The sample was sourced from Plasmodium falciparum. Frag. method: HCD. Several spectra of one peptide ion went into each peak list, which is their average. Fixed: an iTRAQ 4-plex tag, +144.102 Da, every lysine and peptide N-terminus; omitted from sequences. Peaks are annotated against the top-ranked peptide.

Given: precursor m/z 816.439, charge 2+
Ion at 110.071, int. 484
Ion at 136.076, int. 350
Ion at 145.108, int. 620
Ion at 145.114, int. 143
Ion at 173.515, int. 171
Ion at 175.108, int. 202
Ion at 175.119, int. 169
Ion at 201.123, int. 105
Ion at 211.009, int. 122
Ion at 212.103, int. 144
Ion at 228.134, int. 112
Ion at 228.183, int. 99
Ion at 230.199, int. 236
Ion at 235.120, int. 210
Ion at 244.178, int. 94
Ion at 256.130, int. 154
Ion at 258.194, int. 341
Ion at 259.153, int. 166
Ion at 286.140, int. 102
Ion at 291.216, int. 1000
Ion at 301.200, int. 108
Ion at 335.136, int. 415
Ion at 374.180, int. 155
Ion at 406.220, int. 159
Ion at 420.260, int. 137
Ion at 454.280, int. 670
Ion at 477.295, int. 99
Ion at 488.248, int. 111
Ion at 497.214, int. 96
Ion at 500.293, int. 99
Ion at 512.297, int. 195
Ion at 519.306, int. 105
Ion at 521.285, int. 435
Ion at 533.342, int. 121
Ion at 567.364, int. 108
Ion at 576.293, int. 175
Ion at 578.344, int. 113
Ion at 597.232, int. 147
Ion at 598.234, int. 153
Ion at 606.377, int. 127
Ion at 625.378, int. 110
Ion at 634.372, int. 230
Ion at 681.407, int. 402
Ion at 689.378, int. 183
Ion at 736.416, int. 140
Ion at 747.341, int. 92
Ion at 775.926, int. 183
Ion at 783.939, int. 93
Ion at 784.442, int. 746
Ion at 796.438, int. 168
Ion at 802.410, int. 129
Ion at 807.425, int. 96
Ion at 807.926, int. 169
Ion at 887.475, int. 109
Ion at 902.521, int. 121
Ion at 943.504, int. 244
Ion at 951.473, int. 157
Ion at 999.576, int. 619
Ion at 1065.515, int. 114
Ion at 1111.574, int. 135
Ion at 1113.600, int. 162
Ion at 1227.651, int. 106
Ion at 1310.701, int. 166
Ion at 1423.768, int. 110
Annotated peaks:
y1	291.216
y2	454.280
y3	567.364
y4	681.407
y5	796.438
y6	943.504
y8	1113.600
y9	1227.651
b1	258.194
b4	576.293
b5	689.378
b7	951.473
b8	1065.515
y10-CH4SO	1310.701
b4-CH4SO	512.297
b5-CH4SO	625.378
b7-CH4SO	887.475
a1	230.199
p-CH4SO 2+	784.442
p-NH3 2+	807.926
immonium Y	136.076
intact tag	145.108
Putative peptide: IM(ox)NGIFDNIYK, very high
Residues the ladder does not order: none